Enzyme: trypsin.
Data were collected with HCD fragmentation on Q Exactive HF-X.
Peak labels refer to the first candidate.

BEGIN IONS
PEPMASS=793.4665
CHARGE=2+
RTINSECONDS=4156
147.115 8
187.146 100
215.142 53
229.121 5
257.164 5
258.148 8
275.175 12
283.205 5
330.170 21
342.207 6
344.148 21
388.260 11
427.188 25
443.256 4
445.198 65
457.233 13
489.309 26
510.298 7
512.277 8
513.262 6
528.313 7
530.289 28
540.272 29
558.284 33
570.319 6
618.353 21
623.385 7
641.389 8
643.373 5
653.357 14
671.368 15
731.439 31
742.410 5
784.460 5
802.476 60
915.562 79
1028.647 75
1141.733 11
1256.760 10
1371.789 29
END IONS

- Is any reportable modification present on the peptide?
  No, none to report.

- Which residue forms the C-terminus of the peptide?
  Lysine (K).

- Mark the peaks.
  147.115 y1
275.175 y2
388.260 y3
489.309 y4
618.353 y5
731.439 y6
802.476 y7
915.562 y8
1028.647 y9
1141.733 y10
1256.760 y11
1371.789 y12
215.142 b2
330.170 b3
445.198 b4
558.284 b5
671.368 b6
784.460 b7
257.164 y2-H2O
258.148 y2-NH3
427.188 b4-H2O
540.272 b5-H2O
653.357 b6-H2O
187.146 a2
530.289 a5
643.373 a6
229.121 internal-LD
342.207 internal-DII
344.148 internal-LDD
457.233 internal-LDDI

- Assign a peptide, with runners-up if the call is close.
  TLDDIIIALETLQK (confidence 0.99)

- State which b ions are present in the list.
  b2, b3, b4, b5, b6 and b7.

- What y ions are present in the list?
  y1, y2, y3, y4, y5, y6, y7, y8, y9, y10, y11 and y12.